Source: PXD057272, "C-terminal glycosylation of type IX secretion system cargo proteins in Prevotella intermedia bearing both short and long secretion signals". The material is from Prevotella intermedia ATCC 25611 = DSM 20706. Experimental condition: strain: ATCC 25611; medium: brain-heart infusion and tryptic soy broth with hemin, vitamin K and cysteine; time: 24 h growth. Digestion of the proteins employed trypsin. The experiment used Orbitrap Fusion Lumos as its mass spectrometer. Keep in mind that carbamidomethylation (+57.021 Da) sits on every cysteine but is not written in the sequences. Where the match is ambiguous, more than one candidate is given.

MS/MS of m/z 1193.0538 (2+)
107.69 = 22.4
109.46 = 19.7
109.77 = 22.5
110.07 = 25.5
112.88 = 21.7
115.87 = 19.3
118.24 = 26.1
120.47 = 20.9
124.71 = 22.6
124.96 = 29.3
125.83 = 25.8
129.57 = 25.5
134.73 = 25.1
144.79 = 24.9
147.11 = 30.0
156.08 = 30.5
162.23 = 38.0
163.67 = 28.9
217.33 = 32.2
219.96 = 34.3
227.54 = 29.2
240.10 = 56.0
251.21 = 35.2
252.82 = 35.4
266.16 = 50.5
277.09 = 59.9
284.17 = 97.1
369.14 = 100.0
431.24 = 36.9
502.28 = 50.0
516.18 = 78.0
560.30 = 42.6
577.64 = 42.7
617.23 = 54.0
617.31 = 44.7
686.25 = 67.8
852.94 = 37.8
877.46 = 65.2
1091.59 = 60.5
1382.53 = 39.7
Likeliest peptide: [-18.0106]-EQEM[+15.9949]TSQSDFITLFIDAFHK
Chance of being right: 0.75
Alternative assignments: something else - 0.25
Matched peaks:
- 147.11: y1
- 284.17: y2
- 431.24: y3
- 502.28: y4
- 617.31: y5
- 877.46: y7
- 1091.59: y9
- 240.10: b2
- 369.14: b3
- 516.18: b4
- 617.23: b5
- 266.16: y2-H2O
- 686.25: b6-H2O
- 277.09: internal-EM[+15.9949]
- 110.07: H immonium